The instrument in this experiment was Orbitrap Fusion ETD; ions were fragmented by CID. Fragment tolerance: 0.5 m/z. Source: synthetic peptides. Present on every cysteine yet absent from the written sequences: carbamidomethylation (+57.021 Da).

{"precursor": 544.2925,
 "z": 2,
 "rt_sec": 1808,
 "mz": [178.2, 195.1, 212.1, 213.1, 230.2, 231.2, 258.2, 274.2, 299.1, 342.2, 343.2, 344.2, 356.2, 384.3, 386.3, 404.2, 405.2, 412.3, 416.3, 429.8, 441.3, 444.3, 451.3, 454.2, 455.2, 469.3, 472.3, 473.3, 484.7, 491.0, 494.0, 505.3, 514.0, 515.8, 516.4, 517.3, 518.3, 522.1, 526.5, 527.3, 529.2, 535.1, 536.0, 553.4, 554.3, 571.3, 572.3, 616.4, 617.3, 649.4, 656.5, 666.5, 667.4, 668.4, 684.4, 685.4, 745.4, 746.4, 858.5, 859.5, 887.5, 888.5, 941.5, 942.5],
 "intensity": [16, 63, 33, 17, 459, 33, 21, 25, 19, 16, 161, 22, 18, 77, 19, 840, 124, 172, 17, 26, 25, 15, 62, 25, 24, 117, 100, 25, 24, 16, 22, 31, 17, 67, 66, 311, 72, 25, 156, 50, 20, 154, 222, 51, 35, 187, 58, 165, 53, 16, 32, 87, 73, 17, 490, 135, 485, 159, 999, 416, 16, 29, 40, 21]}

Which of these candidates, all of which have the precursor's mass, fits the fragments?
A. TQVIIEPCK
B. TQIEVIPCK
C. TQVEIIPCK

Best fit: B
b and y ion matches: 7 for A, 13 for B and 9 for C.

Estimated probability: 99%
Peak labels: 212.1 = b2-H2O, 230.2 = b2, 343.2 = b3, 404.2 = y3, 405.2 = y3 isotope, 429.8 = y7++, 454.2 = b4-H2O, 472.3 = b4, 473.3 = b4 isotope, 494.0 = y8++, 517.3 = y4, 518.3 = y4 isotope, 535.1 = precursor-H2O++, 553.4 = b5-H2O, 571.3 = b5, 572.3 = b5 isotope, 616.4 = y5, 617.3 = y5 isotope, 656.5 = a6, 666.5 = b6-H2O, 684.4 = b6, 685.4 = b6 isotope, 745.4 = y6, 746.4 = y6 isotope, 858.5 = y7, 859.5 = y7 isotope, 941.5 = b8, 942.5 = b8 isotope